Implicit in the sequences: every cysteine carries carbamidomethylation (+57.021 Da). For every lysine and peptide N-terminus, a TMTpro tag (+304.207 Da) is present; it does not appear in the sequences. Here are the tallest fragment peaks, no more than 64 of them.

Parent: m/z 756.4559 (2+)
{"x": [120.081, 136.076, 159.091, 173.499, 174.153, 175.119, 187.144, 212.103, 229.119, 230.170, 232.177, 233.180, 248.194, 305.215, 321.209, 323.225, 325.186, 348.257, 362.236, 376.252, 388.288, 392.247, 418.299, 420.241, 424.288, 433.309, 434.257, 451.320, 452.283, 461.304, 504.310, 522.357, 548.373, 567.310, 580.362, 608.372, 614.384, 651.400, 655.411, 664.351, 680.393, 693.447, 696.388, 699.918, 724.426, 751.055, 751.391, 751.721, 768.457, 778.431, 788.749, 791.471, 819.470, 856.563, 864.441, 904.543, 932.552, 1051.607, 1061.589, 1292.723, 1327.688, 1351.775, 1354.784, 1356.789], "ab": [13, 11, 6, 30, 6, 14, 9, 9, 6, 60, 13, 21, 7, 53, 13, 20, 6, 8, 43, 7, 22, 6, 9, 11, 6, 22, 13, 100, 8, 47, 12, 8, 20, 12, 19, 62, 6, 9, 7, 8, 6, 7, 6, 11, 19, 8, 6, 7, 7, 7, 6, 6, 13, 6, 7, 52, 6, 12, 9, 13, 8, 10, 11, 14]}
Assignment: GVFPNIEK
Match confidence: high, 99%
Could also be: n/a
Matched intensity: 46% | Backbone bonds with an ion: 6 of 7 | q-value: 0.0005 | From protein: RING-type E3 ubiquitin transferase (Dzip3, D4A1V8) | Taxon: Rattus norvegicus | Precursor neutral mass: 1510.897 Da | Stretches of unproven order: P4-N5
Fragment annotation: 120.081 = immonium F, 305.215 = intact tag, 325.186 = internal PNI, 362.236 = b(1), 433.309 = a(2), 451.320 = y(1), 461.304 = b(2), 580.362 = y(2), 608.372 = b(3), 693.447 = y(3), 791.471 = a(5), 819.470 = b(5), 904.543 = y(5), 932.552 = b(6), 1051.607 = y(6), 1061.589 = b(7)

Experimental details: The biological material was derived from Rattus norvegicus. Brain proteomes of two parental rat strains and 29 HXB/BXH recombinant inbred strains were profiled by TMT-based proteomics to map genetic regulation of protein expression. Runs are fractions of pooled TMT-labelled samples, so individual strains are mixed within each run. Experimental condition: material: whole brain. Proteins were subjected to digestion with trypsin. Fragment spectra were generated by HCD and measured on Orbitrap Fusion.